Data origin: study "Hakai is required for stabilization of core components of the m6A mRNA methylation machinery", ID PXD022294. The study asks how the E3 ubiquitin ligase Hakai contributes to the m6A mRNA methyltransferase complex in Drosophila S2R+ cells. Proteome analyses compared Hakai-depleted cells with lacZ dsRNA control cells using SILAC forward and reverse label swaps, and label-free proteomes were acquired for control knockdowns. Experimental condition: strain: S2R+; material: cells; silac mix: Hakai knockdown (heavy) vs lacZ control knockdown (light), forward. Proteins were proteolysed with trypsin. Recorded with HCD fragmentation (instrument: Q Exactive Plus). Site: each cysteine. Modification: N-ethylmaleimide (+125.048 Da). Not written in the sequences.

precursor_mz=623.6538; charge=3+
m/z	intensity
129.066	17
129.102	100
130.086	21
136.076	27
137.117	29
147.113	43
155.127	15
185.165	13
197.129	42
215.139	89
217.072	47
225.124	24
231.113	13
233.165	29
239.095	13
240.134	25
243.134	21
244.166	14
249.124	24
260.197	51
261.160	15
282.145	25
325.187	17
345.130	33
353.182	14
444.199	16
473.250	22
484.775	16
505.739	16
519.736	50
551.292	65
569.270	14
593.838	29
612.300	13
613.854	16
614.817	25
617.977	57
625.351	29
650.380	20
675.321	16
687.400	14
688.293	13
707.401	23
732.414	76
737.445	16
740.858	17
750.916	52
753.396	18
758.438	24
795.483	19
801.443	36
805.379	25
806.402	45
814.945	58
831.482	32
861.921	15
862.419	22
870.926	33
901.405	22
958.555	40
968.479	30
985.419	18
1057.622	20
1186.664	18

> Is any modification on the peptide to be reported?
Modifications to report: none.

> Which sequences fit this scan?
KEWEDVNHVTLEELK
Posterior probability: 99%
Runners-up: -

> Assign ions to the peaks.
129.102 [y1-H2O+]; 732.414 [y6+]; 617.977 [parent-NH3+++]; 260.197 [y2+]; 519.736 [b8++]; 806.402 [y13++]; 147.113 [y1+]; 870.926 [y14++]; 831.482 [y7+]; 240.134 [b2-H2O+]; 805.379 [b13++]; 862.419 [y14-NH3++]; 901.405 [b7+]; 130.086 [y1-NH3+]; 740.858 [b12++]; 484.775 [y8++]; 861.921 [b14++]; 569.270 [b9++]; 688.293 [b5+]

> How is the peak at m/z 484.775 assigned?
The peak at m/z 484.775 is y8++: the last 8 residues (HVTLEELK), charge 2+.

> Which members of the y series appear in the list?
y1, y2, y6, y7, y8, y13 and y14.

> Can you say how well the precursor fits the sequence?
With a calculated m/z of 623.6511, the error comes to +4.3 ppm.